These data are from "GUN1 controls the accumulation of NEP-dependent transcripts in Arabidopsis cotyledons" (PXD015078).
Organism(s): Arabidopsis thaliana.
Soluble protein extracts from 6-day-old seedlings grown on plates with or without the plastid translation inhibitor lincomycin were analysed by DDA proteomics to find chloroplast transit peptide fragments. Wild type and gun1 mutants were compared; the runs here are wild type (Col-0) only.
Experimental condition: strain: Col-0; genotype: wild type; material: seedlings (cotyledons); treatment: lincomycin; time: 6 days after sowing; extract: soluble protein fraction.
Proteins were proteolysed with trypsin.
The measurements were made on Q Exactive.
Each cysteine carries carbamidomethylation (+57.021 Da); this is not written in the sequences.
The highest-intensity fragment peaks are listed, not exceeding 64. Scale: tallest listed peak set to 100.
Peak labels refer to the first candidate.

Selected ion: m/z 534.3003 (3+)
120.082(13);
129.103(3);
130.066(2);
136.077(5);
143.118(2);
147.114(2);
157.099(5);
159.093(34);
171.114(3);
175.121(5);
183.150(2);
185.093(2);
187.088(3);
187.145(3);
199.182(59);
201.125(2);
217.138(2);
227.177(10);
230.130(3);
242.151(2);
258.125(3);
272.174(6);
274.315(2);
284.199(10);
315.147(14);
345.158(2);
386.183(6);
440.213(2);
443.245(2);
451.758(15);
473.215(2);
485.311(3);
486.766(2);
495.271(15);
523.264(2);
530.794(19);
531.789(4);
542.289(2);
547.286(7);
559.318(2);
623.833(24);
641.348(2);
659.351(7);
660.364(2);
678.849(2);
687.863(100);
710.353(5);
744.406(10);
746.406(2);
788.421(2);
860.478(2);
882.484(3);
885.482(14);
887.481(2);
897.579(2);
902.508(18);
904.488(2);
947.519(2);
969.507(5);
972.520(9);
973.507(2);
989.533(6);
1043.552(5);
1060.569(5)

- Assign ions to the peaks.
  y12^2	687.86
a2	199.18
imm(W)	159.09
y10^2	623.83
y9^2	530.79
y7	902.51
y7^2	451.76
y8^2	495.27
y7-NH3	885.48
int GAW	315.15
imm(F)	120.08
y13^2	744.41
b3	284.20
b2	227.18
y8-NH3	972.52
y11^2	659.35
y8	989.53
int GAWA	386.18
y2	272.17
int SP-CO	157.10
y9	1060.57
y1	175.12
y9-NH3	1043.55
int AW	258.13
int AW-CO	230.13
int IG	171.11
y8-NH3^2	486.77
y4	559.32
y6-NH3	788.42
int WAS	345.16
y7-NH3^2	443.25
int IG-CO	143.12
int IGA	242.15
int SP	185.09
y4-NH3	542.29

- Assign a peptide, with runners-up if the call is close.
  LIGAWASPFVMRPR
Confidence: near certain

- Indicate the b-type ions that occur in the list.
  b2 and b3.

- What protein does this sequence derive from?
  Glutathione S-transferase U17 (GSTU17, Q9FUS8), residues 8 to 21; the same sequence is also encoded elsewhere (other genes: 2).